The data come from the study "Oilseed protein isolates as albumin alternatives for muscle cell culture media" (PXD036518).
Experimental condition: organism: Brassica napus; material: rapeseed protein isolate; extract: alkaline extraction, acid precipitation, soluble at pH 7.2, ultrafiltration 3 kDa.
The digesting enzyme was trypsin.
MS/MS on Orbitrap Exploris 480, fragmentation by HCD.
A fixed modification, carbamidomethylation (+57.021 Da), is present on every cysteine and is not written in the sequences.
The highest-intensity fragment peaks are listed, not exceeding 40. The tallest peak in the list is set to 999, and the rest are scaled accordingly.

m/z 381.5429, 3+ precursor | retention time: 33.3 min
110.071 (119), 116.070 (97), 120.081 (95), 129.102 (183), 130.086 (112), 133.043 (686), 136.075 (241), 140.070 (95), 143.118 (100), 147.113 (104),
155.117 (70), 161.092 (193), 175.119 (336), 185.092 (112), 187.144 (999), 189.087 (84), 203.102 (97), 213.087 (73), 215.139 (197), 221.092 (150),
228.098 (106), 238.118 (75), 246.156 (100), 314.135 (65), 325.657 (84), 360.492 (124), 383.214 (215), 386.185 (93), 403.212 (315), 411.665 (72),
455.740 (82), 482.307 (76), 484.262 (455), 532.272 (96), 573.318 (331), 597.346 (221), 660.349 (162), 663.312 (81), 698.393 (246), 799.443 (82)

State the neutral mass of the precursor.
1141.607 Da, from (m/z − 1.00728) × 3.

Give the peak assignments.
immonium H 110.071, y1 175.119, internal TT-18 185.092, a2 187.144, internal TT 203.102, b2 215.139, y2 246.156, y3 383.214, y8-18^2 455.740, y4 484.262, y5 597.346, y6 698.393, y7 799.443

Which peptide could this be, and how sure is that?
TLETTLTHAR
P(correct): 0.99

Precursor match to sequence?
Error -2.0 ppm vs. calculated m/z 381.5437.

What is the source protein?
11S globulin (HID58_080710, A0ABQ7Y5M9, Brassica napus), residues 613 to 622; number of other genes with the same peptide: 3.